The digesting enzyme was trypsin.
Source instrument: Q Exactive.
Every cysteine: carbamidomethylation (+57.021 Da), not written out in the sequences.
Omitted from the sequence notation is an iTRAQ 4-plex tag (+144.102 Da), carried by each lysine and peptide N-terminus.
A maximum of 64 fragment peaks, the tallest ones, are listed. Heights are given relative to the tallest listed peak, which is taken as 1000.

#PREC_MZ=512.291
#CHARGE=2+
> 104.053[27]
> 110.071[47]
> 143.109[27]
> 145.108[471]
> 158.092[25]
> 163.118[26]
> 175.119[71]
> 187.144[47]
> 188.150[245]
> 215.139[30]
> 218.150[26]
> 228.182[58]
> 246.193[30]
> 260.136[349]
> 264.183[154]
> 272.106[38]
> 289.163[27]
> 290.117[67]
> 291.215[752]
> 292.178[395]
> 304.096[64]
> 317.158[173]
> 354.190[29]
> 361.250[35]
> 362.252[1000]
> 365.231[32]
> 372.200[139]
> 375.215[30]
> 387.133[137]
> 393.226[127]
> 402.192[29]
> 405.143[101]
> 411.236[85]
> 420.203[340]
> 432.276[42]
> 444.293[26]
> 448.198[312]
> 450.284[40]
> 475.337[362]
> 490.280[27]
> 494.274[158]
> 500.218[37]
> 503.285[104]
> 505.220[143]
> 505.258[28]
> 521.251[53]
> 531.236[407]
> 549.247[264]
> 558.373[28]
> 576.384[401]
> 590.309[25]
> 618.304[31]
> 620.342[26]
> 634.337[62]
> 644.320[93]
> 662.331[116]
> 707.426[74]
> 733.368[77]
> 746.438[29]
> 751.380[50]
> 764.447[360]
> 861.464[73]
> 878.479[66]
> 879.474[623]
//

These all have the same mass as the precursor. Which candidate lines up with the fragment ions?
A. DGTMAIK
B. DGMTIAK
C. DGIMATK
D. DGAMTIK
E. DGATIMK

B, that is, DGMTIAK. Matching the b and y ions to the spectrum gives 8 for A, 12 for B, 6 for C, 6 for D and 6 for E.

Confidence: 99%
Fragment matches: 104.053: immonium M; 145.108: whole tag; 187.144: TI-CO internal; 215.139: TI internal; 260.136: b1; 272.106: GMT-H2O internal; 289.163: a2; 290.117: GMT internal; 291.215: y1; 317.158: b2; 362.252: y2; 420.203: a3; 448.198: b3; 475.337: y3; 503.285: p-H2O 2+; 521.251: a4; 531.236: b4-H2O; 549.247: b4; 558.373: y4-H2O; 576.384: y4; 634.337: a5; 644.320: b5-H2O; 662.331: b5; 707.426: y5; 733.368: b6; 746.438: y6-H2O; 764.447: y6